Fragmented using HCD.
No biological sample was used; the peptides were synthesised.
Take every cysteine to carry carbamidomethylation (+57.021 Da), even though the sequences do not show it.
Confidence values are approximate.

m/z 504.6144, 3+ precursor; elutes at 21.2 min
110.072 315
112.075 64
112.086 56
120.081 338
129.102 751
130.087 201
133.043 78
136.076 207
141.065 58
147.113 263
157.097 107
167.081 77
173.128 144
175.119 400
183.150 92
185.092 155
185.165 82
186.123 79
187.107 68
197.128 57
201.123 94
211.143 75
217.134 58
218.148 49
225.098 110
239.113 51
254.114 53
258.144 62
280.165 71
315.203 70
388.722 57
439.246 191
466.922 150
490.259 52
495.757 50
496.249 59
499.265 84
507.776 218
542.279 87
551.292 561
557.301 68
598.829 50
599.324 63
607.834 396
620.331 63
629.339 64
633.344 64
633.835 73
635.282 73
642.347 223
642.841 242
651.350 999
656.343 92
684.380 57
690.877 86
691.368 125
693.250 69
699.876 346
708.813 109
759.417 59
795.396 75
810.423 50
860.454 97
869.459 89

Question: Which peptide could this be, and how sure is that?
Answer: LPSLSHTGTTVSRR
Estimated confidence: 0.99

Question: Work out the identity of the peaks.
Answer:
ion	m/z
y_1	175.12
y_7++	388.72
y_8++	439.25
y_9++	507.78
y_10++	551.29
y_11++	607.83
y_12++	651.35
y_13++	699.88
y_13+++	466.92
b_2	211.14
y_7-NH3	759.42
y_8-NH3	860.45
y_9-NH3++	499.27
y_11-H2O++	598.83
y_11-NH3++	599.32
y_12-H2O++	642.35
y_12-NH3++	642.84
y_13-H2O++	690.88
y_13-NH3++	691.37
b_3-H2O	280.17
a_2	183.15
PS-CO internal	157.10
PS-H2O internal	167.08
SL-CO internal	173.13
PS internal	185.09
VS internal	187.11
SL internal	201.12
SH internal	225.10
HT internal	239.11
H immonium	110.07
R-NH3 immonium	112.09